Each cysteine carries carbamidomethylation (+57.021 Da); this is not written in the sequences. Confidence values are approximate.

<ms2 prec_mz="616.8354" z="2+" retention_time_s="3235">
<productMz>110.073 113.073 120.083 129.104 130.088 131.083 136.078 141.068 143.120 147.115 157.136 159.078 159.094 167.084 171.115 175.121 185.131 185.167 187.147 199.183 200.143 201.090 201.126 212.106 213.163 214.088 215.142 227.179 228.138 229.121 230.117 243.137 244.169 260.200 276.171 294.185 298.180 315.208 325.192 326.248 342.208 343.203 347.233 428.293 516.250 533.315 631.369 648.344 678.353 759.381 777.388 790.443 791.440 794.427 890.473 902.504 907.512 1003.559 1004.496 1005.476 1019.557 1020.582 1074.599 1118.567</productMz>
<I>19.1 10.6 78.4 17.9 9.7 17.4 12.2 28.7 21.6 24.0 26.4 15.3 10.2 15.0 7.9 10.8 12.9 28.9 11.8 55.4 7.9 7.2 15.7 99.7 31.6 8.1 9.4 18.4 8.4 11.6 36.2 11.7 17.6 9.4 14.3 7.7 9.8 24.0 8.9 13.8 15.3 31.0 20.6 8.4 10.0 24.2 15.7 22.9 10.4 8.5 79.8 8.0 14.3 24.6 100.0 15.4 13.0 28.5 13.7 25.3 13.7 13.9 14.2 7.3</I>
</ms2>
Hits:
1) GTALIEDWSLK (near certain, 99%)
Mods: none
Molecular formula: C56H89N13O18
Theoretical neutral mass: 1231.6449 Da
Precursor mass error: +9.2 ppm
Explained intensity: 58%
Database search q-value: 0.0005
Protein: Gfo/Idh/MocA family oxidoreductase (RAK27_01705, A0AAW9JLF0)
Position in protein: 246-256
Organism: Carnobacterium maltaromaticum
Order taken from the database: G1-T2
Ions assigned: 129.104 is y1-H2O | 130.088 is y1-NH3 | 131.083 is a2 | 141.068 is b2-H2O | 147.115 is y1 | 157.136 is int. AL-CO | 159.078 is b2 | 159.094 is imm. W | 185.131 is int. AL | 199.183 is int. LI-CO | 201.126 is int. SL | 212.106 is b3-H2O | 215.142 is int. IE-CO | 227.179 is int. LI | 230.117 is b3 | 243.137 is int. IE | 260.200 is y2 | 315.208 is a4 | 325.192 is b4-H2O | 343.203 is b4 | 347.233 is y3 | 533.315 is y4 | 648.344 is y5 | 759.381 is y6-H2O | 777.388 is y6 | 890.473 is y7 | 1003.559 is y8 | 1074.599 is y9

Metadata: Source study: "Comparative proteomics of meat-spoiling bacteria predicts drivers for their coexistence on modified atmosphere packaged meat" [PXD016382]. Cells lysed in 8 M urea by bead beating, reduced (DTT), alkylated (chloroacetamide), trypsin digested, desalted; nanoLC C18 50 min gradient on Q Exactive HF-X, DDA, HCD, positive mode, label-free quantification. Sample conditions: material: bacterial cells; medium: meat simulation medium; time: exponential growth phase. Proteolysis was carried out with trypsin. Instrument: Q Exactive HF-X; fragmentation: HCD.